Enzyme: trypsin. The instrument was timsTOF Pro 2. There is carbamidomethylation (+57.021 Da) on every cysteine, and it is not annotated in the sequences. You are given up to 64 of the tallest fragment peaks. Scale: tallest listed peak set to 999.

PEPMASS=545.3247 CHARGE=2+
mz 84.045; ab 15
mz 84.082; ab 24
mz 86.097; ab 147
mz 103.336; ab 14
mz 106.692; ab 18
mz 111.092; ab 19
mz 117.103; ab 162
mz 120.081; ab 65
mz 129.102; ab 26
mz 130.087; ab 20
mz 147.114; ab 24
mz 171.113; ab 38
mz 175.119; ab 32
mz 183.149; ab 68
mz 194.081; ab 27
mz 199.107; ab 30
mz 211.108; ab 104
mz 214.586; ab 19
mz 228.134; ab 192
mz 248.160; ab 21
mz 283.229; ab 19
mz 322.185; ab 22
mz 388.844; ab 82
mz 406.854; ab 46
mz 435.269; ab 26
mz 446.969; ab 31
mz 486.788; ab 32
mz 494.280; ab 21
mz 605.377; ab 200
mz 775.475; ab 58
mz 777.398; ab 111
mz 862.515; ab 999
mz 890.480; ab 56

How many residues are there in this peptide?
10 residues.

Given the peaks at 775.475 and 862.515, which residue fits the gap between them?
The gap amounts to 87.040; the matching residue is serine (S) at residue mass 87.032.

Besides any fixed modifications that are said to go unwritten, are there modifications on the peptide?
No modifications to list.

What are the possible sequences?
1) VQSGIGLLFR (99%)

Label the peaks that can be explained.
Imm-Q-NH3 at 84.045; Imm-L/I at 86.097; Imm-F at 120.081; int(GI) at 171.113; y1 at 175.119; b2-NH3 at 211.108; b2 at 228.134; y2 at 322.185; y3 at 435.269; y9-H2O^2 at 486.788; y5 at 605.377; y7 at 775.475; y8 at 862.515

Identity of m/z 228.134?
mz=228.134; ion=b2; description=the first 2 residues (VQ), charge 1+

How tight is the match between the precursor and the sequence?
A theoretical m/z of 545.3244 puts the error at +0.6 ppm.

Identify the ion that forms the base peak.
mz=862.515; ion=y8; description=the last 8 residues (SGIGLLFR), charge 1+